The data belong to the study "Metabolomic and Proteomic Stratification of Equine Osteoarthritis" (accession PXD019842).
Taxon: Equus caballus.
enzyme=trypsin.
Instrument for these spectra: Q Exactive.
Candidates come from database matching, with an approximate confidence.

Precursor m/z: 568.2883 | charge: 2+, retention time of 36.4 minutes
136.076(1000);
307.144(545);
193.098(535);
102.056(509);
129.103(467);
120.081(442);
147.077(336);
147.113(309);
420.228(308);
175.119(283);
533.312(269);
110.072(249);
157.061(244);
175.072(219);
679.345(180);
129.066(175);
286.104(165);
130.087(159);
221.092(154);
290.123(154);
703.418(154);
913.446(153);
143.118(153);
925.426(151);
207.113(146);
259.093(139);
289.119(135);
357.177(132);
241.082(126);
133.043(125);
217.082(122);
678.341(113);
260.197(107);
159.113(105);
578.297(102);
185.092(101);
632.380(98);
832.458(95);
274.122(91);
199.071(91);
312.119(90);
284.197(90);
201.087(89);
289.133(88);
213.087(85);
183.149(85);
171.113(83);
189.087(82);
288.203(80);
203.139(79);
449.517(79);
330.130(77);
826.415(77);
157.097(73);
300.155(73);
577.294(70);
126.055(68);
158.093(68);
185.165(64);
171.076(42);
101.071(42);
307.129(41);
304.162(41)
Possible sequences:
1. SSEEAVILC(+57.02)K (almost certain, 99%)
Modifications: carbamidomethylation on C9 | Calculated monoisotopic mass: 1134.5591 Da | Neutral mass: 1134.562 Da
Peak identities: 147.113 is y1, 307.144 is y2, 420.228 is y3, 533.312 is y4, 632.380 is y5, 703.418 is y6, 832.458 is y7, 175.072 is b2, 129.103 is y1-H2O, 130.087 is y1-NH3, 289.133 is y2-H2O, 157.061 is b2-H2O, 286.104 is b3-H2O, 147.077 is a2, 284.197 is internal AVI, 300.155 is internal EAV, 312.119 is internal EEA-H2O, 330.130 is internal EEA, 102.056 is Imm-E, 133.043 is Imm-C(cam)